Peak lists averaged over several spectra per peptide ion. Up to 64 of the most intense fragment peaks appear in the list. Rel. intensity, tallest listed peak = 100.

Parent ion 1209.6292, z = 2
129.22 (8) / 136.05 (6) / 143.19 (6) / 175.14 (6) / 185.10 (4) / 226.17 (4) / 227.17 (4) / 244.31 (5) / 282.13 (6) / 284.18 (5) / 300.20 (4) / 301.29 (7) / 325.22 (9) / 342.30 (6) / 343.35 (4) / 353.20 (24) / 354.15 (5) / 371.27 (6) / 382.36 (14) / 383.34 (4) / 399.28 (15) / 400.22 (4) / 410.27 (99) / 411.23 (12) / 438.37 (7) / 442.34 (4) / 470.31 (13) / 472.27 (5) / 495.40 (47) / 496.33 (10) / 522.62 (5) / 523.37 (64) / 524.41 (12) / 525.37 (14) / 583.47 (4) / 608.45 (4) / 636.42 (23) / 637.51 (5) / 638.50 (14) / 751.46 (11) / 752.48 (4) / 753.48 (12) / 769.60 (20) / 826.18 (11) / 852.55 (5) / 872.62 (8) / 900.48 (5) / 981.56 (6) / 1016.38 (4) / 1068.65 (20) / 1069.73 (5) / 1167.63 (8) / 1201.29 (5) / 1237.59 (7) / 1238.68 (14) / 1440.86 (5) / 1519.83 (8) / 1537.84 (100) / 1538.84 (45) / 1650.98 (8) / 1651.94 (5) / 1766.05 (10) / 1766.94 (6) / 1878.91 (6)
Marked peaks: [(244.31, "y2"), (301.29, "y3"), (438.37, "y4"), (525.37, "y5"), (638.50, "y6"), (753.48, "y7"), (852.55, "y8"), (981.56, "y9"), (1068.65, "y10"), (1167.63, "y11"), (1238.68, "y12"), (1440.86, "y14"), (1537.84, "y15"), (769.60, "y15 2+"), (1650.98, "y16"), (826.18, "y16 2+"), (1766.05, "y17"), (1878.91, "y18"), (129.22, "y1-H2O"), (226.17, "y2-H2O"), (284.18, "y3-NH3"), (1519.83, "y15-H2O"), (282.13, "b3-NH3"), (353.20, "b4-NH3"), (410.27, "b5-NH3"), (523.37, "b6-NH3"), (636.42, "b7-NH3"), (751.46, "b8-NH3"), (342.30, "a4"), (399.28, "a5"), (354.15, "b4-NH3 13C"), (411.23, "b5-NH3 13C"), (524.41, "b6-NH3 13C"), (637.51, "b7-NH3 13C"), (752.48, "b8-NH3 13C"), (1069.73, "y10 13C"), (1538.84, "y15 13C"), (1651.94, "y16 13C"), (1766.94, "y17 13C")]
Proposed peptides:
#1 QGLAGIIDIPSDAVSEVDISHGPK (prob. 99%)
Mods: none | Theoretical neutral mass: 2417.2438 Da | Explained intensity: 77% | Bonds covered: 16 of 23 | Stretches of unproven order: Q1-I6, S11-D12, P23-K24

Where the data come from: This one is from Zea mays. Fragmentation | HCD. Fragment tolerance: 0.5 m/z.